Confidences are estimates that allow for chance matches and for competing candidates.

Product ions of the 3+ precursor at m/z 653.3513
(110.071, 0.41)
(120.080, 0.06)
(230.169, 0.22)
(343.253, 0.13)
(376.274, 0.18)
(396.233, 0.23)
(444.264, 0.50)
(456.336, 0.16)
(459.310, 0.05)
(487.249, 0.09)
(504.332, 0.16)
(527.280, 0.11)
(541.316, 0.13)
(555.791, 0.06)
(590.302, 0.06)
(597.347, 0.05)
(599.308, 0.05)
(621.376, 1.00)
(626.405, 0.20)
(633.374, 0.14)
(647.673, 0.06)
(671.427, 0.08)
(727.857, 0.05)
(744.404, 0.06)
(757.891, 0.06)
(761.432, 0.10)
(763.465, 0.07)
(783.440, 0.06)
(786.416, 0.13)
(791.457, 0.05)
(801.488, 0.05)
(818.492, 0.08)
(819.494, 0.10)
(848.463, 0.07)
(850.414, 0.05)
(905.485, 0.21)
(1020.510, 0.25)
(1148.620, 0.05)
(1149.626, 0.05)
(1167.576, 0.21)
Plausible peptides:
1) (tmt)-VDPLHFDGSQEQK(tmt) (prob. 99%)
Calculated mass: 1957.0311 Da; Error: +0.5 ppm; Matched intensity: 60%; Organism: Felis catus; Precursor neutral mass: 1957.032 Da; Order not fixed by the main ion series: V1-D2, L4-H5
Explained peaks:
376.274 y1
504.332 y2
633.374 y3
761.432 y4
848.463 y5
905.485 y6
1020.510 y7
1167.576 y8
757.891 y11²⁺
444.264 b2
541.316 b3
791.457 b5
396.233 b5²⁺
527.280 b7²⁺
555.791 b8²⁺
599.308 b9²⁺
727.857 b11²⁺
744.404 y4-NH3
590.302 b9-H2O²⁺
763.465 a5
647.673 parent-NH3³⁺
110.071 imm(H)
120.080 imm(F)
230.169 intact tag

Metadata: Species: Felis catus. Recorded for this sample: material: kidney cortex. Enzyme: trypsin. The instrument used was Orbitrap Fusion Lumos.